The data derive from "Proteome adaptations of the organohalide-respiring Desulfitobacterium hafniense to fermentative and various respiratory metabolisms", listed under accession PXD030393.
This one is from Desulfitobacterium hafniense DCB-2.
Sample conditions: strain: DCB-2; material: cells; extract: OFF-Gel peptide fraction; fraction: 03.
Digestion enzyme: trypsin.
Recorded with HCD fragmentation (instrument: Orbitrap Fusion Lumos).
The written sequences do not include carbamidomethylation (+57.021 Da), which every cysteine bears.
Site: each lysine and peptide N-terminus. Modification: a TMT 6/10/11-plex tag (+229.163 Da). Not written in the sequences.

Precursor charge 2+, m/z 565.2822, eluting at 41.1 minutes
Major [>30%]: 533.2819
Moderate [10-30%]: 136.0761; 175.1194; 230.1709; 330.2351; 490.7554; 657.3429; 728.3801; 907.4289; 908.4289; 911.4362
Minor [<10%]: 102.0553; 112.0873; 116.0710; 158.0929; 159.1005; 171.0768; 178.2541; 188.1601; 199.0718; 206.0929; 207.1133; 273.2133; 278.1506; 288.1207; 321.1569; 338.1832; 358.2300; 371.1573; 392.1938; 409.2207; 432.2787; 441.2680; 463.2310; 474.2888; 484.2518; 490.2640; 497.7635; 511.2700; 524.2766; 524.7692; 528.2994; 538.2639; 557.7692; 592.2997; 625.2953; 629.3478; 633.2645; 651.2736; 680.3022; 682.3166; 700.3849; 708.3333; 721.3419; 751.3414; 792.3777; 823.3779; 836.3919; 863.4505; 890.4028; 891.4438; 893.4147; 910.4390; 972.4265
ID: QM[Oxidation]SEAYR
Assignment confidence: near certain, 99%
Modified residues: oxidation on M2
Chemical formula: C44[13C]4H77N12[15N]O16S
Precursor error: +5.5 ppm
Bond coverage: 6 of 6
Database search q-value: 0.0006
Source protein: Isoleucine--tRNA ligase (ileS, B8FT35)
Position in protein: 639-645
Species: Desulfitobacterium hafniense
Precursor neutral mass: 1128.550 Da
Ions assigned: 102.0553 [imm. E]; 112.0873 [imm. R-NH3]; 136.0761 [imm. Y]; 158.0929 [y1-NH3]; 175.1194 [y1]; 230.1709 [cleaved tag]; 288.1207 [internal-SEA]; 321.1569 [y2-NH3]; 330.2351 [a1]; 338.1832 [y2]; 358.2300 [b1]; 392.1938 [y3-NH3]; 409.2207 [y3]; 441.2680 [b2-CH4SO]; 528.2994 [b3-CH4SO]; 533.2819 [p-CH4SO^2]; 538.2639 [y4]; 592.2997 [b3]; 625.2953 [y5]; 657.3429 [b4-CH4SO]; 708.3333 [y6-CH4SO]; 721.3419 [b4]; 728.3801 [b5-CH4SO]; 792.3777 [b5]; 891.4438 [b6-CH4SO]